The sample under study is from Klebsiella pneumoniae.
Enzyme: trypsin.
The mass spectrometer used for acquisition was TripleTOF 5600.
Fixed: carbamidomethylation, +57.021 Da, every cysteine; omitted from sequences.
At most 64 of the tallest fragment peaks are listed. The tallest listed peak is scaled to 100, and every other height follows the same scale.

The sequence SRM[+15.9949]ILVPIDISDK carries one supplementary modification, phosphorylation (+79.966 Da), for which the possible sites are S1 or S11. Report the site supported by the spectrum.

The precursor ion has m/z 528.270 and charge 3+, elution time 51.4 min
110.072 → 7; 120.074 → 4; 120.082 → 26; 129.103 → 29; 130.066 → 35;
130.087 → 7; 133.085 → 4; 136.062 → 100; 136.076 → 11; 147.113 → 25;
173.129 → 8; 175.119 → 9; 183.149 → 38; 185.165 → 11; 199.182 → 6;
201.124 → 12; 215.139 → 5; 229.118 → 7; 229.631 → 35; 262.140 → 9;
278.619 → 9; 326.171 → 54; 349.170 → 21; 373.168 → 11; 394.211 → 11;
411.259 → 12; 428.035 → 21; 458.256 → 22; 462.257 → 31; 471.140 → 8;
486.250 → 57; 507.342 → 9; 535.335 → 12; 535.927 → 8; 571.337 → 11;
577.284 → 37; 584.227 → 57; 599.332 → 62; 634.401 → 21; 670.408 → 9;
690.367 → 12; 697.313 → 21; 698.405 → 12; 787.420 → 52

The site is S1, that is, S[+79.9663]RM[+15.9949]ILVPIDISDK. The site that agrees with y5 at 577.284, b4 at 584.227 and y7 at 787.420 is S1 and not S11.

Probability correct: 99%
Peaks accounted for: y1 147.113, y2 262.140, y3 349.170, y4 462.257, y5 577.284, y6 690.367, y7 787.420, y7^2 394.211, b3 471.140, b4 584.227, b5 697.313, y1-H2O 129.103, y1-NH3 130.087, b3-H3PO4 373.168, b4-H3PO4 486.250, b5-H3PO4 599.332, b6-H3PO4 698.405, internal IS-CO 173.129, internal IS 201.124, internal ID 229.118, internal PID 326.171